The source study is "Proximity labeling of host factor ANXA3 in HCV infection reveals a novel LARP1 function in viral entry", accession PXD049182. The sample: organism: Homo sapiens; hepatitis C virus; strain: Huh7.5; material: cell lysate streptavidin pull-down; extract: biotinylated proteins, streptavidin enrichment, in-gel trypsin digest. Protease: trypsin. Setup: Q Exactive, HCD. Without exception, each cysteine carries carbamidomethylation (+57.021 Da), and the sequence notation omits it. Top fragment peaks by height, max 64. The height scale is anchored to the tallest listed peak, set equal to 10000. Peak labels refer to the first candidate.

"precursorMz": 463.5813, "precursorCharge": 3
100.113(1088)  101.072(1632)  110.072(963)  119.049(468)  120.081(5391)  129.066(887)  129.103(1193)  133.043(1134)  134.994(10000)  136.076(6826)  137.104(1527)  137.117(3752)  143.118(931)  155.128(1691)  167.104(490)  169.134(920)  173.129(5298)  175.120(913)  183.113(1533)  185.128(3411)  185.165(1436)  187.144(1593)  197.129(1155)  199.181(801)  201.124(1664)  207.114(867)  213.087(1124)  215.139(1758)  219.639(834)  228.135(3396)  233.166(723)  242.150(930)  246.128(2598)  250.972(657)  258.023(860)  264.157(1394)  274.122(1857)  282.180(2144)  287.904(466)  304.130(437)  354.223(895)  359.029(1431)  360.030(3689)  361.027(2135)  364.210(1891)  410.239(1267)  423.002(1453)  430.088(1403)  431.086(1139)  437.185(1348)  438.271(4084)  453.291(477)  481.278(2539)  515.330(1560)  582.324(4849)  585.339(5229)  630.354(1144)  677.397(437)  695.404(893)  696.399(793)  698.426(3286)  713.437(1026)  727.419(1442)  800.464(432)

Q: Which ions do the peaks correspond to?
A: [(185.128, "y1 +R[Label:13C(6)15N(4)]"), (282.180, "y2 +P"), (410.239, "y3 +Q"), (481.278, "y4 +A"), (582.324, "y5 +T"), (695.404, "y6 +L"), (274.122, "b2 +CL"), (437.185, "b3 +Y"), (677.397, "y6-H2O"), (133.043, "a1"), (246.128, "a2"), (101.072, "imm Q"), (136.076, "imm Y")]

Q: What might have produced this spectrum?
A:
  CLYASVLTAQPR[Label:13C(6)15N(4)]: confident